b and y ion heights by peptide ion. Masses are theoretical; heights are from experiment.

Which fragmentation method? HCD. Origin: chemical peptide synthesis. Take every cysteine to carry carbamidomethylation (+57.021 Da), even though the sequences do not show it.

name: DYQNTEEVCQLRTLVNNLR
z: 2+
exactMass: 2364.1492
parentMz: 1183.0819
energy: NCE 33
mz: [175.12, 279.10, 288.20, 402.25, 407.16, 516.29, 521.20, 615.36, 622.25, 693.89, 728.44, 743.42, 807.94, 829.49, 872.46, 922.99, 980.01, 1044.04, 1125.57]
intensity: [17, 3, 2, 2, 4, 5, 2, 2, 2, 2, 4, 20, 18, 7, 3, 2, 2, 2, 100]
ann: ["y1", "b2", "y2", "y3", "b3", "y4", "b4", "y5", "b5", "y11(2+)", "y6", "y12(2+)", "y13(2+)", "y7", "y14(2+)", "y15(2+)", "y16(2+)", "y17(2+)", "y18(2+)"]

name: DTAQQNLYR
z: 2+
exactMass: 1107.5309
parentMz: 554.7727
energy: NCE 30
mz: [175.12, 217.08, 288.12, 338.18, 411.22, 416.18, 446.74, 451.27, 497.26, 544.24, 565.31, 693.37, 821.43, 892.46]
intensity: [30, 48, 10, 51, 15, 9, 19, 22, 5, 6, 54, 100, 59, 54]
ann: ["y1", "b2", "b3", "y2", "y6(2+)", "b4", "y7(2+)", "y3", "y8(2+)", "b5", "y4", "y5", "y6", "y7"]

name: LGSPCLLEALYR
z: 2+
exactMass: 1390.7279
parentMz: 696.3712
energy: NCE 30
mz: [171.11, 175.12, 258.14, 338.18, 451.27, 515.23, 519.28, 522.30, 567.80, 611.32, 628.31, 651.35, 764.43, 877.51, 1037.54, 1134.60, 1221.63, 1278.65]
intensity: [8, 4, 7, 4, 4, 3, 3, 10, 100, 21, 2, 17, 24, 16, 10, 16, 3, 4]
ann: ["b2", "y1", "b3", "y2", "y3", "b5", "y8(2+)", "y4", "y9(2+)", "y10(2+)", "b6", "y5", "y6", "y7", "y8", "y9", "y10", "y11"]

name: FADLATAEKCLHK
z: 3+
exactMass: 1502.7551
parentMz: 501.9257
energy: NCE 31
mz: [147.11, 219.11, 284.17, 334.14, 343.19, 397.26, 443.23, 447.22, 493.76, 518.26, 529.28, 557.29, 585.82, 643.33, 678.85, 685.38, 690.35, 814.42, 885.46, 986.51, 1057.55]
intensity: [15, 30, 8, 15, 3, 2, 2, 2, 17, 1, 29, 9, 25, 100, 83, 7, 3, 10, 11, 10, 6]
ann: ["y1", "b2", "y2", "b3", "y5(2+)", "y3", "y7(2+)", "b4", "y8(2+)", "b5", "y9(2+)", "y4", "y10(2+)", "y11(2+)", "y12(2+)", "y5", "b7", "y6", "y7", "y8", "y9"]

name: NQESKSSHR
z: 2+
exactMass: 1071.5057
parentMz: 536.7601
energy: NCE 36
mz: [175.12, 243.11, 312.18, 351.19, 372.15, 399.21, 415.71, 479.74, 486.24, 614.34, 701.37, 830.41]
intensity: [73, 47, 18, 8, 16, 22, 4, 5, 75, 32, 86, 100]
ann: ["y1", "b2", "y2", "y6(2+)", "b3", "y3", "y7(2+)", "y8(2+)", "y4", "y5", "y6", "y7"]

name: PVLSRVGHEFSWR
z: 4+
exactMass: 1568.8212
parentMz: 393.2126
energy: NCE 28
mz: [175.12, 197.13, 282.84, 325.85, 361.20, 374.87, 423.75, 448.23, 458.57, 488.27, 491.60, 595.30, 630.82, 687.36, 709.44, 724.34]
intensity: [32, 28, 13, 9, 20, 23, 57, 100, 83, 21, 78, 65, 61, 51, 12, 32]
ann: ["y1", "b2", "b8(3+)", "b9(3+)", "y2", "b10(3+)", "b8(2+)", "y3", "y11(3+)", "b9(2+)", "y12(3+)", "y4", "y10(2+)", "y11(2+)", "b7", "y5"]

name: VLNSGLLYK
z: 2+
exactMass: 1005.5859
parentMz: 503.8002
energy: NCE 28
mz: [147.11, 213.16, 310.18, 327.20, 397.72, 414.23, 423.26, 454.27, 471.26, 536.34, 584.34, 593.37, 680.40, 794.44, 907.52]
intensity: [3, 24, 8, 3, 1, 1, 6, 2, 1, 1, 1, 7, 20, 100, 24]
ann: ["y1", "b2", "y2", "b3", "y7(2+)", "b4", "y3", "y8(2+)", "b5", "y4", "b6", "y5", "y6", "y7", "y8"]

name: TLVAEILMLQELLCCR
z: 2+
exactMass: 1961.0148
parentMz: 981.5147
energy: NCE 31
mz: [175.12, 215.14, 495.18, 514.29, 608.26, 627.37, 721.35, 850.39, 978.45, 1091.53, 1222.57, 1335.66]
intensity: [23, 51, 70, 25, 54, 54, 22, 52, 100, 84, 84, 78]
ann: ["y1", "b2", "y3", "b5", "y4", "b6", "y5", "y6", "y7", "y8", "y9", "y10"]

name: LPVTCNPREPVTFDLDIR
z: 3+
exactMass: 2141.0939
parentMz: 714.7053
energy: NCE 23
mz: [175.12, 211.14, 288.20, 310.21, 411.26, 516.31, 632.33, 729.39, 786.41, 866.43, 916.95, 927.96, 966.49, 1015.01]
intensity: [8, 24, 86, 9, 6, 6, 7, 17, 24, 32, 90, 100, 73, 29]
ann: ["y1", "b2", "y2", "b3", "b4", "y4", "b11(2+)", "y12(2+)", "y13(2+)", "y14(2+)", "y15(2+)", "b16(2+)", "y16(2+)", "y17(2+)"]

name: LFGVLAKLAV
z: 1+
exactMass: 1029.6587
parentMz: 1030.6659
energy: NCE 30
mz: [261.16, 302.21, 318.18, 417.25, 430.30, 501.34, 530.33, 601.37, 614.42, 729.47, 770.51, 842.55, 913.59]
intensity: [12, 2, 32, 47, 37, 22, 23, 35, 9, 31, 3, 100, 51]
ann: ["b2", "y3", "b3", "b4", "y4", "y5", "b5", "b6", "y6", "b7", "y8", "b8", "b9"]

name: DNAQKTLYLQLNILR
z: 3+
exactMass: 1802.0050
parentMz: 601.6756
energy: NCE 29
mz: [175.12, 230.08, 258.17, 288.20, 301.11, 314.71, 329.66, 378.74, 386.20, 401.29, 429.17, 435.28, 467.74, 515.33, 516.81, 524.28, 557.27, 588.31, 628.41, 644.85, 658.32, 687.93, 701.87, 751.96, 756.47, 758.41, 771.40, 787.47, 869.56, 934.46, 1032.62, 1047.55, 1145.70, 1175.61, 1246.75, 1374.85]
intensity: [14, 26, 1, 15, 9, 4, 1, 4, 2, 14, 7, 6, 7, 72, 2, 8, 3, 4, 100, 3, 9, 7, 1, 4, 84, 2, 27, 10, 26, 35, 10, 10, 2, 5, 3, 1]
ann: ["y1", "b2", "y4(2+)", "y2", "b3", "y5(2+)", "b6(2+)", "y6(2+)", "b7(2+)", "y3", "b4", "y7(2+)", "b8(2+)", "y4", "y8(2+)", "b9(2+)", "b5", "b10(2+)", "y5", "b11(2+)", "b6", "y11(2+)", "b12(2+)", "y12(2+)", "y6", "b13(2+)", "b7", "y13(2+)", "y7", "b8", "y8", "b9", "y9", "b10", "y10", "y11"]

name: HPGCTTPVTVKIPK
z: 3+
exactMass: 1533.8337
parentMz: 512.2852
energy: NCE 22
mz: [147.11, 235.12, 244.17, 327.64, 343.23, 357.25, 376.16, 425.70, 441.29, 476.22, 485.34, 553.22, 584.41, 622.36, 646.34, 650.87, 654.27, 685.46, 694.87, 699.39, 784.53, 850.39, 881.58]
intensity: [4, 30, 14, 9, 9, 5, 11, 3, 100, 3, 9, 9, 9, 3, 16, 53, 48, 54, 8, 66, 13, 8, 49]
ann: ["y1", "b2", "y2", "b6(2+)", "y6(2+)", "y3", "b7(2+)", "b8(2+)", "y8(2+)", "b9(2+)", "y4", "b5", "y5", "y11(2+)", "b12(2+)", "y12(2+)", "b6", "y6", "b13(2+)", "y13(2+)", "y7", "b8", "y8"]

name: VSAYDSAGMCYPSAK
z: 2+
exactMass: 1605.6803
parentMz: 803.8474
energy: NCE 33
mz: [147.11, 187.11, 218.15, 258.14, 305.18, 402.23, 421.21, 428.69, 536.23, 536.24, 565.30, 675.28, 694.30, 725.33, 751.33, 856.37, 913.39, 984.43, 1071.46, 1186.49, 1349.55, 1420.59, 1507.62]
intensity: [7, 16, 8, 12, 9, 100, 2, 1, 4, 4, 21, 1, 1, 22, 1, 11, 56, 24, 35, 40, 15, 7, 3]
ann: ["y1", "b2", "y2", "b3", "y3", "y4", "b4", "y7(2+)", "y10(2+)", "b5", "y5", "y12(2+)", "b7", "y6", "b8", "y7", "y8", "y9", "y10", "y11", "y12", "y13", "y14"]

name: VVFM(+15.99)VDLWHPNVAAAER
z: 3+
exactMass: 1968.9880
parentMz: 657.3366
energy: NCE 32
mz: [175.12, 199.14, 259.14, 304.16, 346.21, 375.20, 414.22, 446.24, 482.75, 493.25, 517.27, 575.79, 592.32, 616.34, 632.33, 689.85, 707.34, 727.37, 730.38, 739.38, 812.90, 820.43, 827.44, 886.43, 935.97, 964.50, 1150.58, 1263.66, 1378.69, 1477.75]
intensity: [11, 31, 1, 1, 9, 3, 16, 7, 21, 5, 10, 9, 1, 5, 13, 29, 1, 1, 8, 49, 20, 1, 100, 25, 2, 27, 7, 2, 2, 1]
ann: ["y1", "b2", "y5(2+)", "y2", "b3", "y3", "y8(2+)", "y4", "y9(2+)", "b4", "y5", "y10(2+)", "b5", "y6", "y11(2+)", "y12(2+)", "b6", "b12(2+)", "y7", "y13(2+)", "y14(2+)", "b7", "y8", "y15(2+)", "y16(2+)", "y9", "y10", "y11", "y12", "y13"]